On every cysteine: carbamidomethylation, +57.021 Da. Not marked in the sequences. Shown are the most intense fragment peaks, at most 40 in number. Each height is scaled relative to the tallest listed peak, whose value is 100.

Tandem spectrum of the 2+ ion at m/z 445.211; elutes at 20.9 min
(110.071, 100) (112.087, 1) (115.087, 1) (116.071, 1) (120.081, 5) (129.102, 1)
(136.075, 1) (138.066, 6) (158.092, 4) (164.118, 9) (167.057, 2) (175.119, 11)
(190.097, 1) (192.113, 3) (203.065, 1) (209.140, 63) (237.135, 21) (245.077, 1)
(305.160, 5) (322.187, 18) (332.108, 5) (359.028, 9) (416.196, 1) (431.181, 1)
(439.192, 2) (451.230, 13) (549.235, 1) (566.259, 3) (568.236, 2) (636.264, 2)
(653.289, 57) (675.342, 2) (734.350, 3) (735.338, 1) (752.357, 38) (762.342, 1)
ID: HVSDEFR (0.99)
Elemental formula: C38H56N12O13
Theoretical neutral mass: 888.4090 Da
Protein: 60S ribosomal protein L3 (PF3D7_1027800, Q8IJC6)
Protein positions: 109-115
Taxon: Plasmodium falciparum
Observed mass: 888.407 Da
Order taken from the database: none
Explained peaks:
mz,ion
175.119,y1
322.187,y2
451.230,y3
566.259,y4
653.289,y5
752.357,y6
237.135,b2
439.192,b4
568.236,b5
158.092,y1-NH3
305.160,y2-NH3
549.235,y4-NH3
636.264,y5-NH3
734.350,y6-H2O
735.338,y6-NH3
209.140,a2
203.065,internal SD
245.077,internal DE
332.108,internal SDE
110.071,immonium H
112.087,immonium R-NH3
120.081,immonium F

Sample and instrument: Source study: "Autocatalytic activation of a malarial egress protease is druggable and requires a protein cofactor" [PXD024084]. Sample organism: Plasmodium falciparum 3D7. Experimental condition: material: schizonts (in human erythrocytes); extract: anti-HA immunoprecipitate, SDS-PAGE gel band; fraction: gel band G. Protease: trypsin. Fragment spectra were generated by HCD and measured on Orbitrap Fusion Lumos.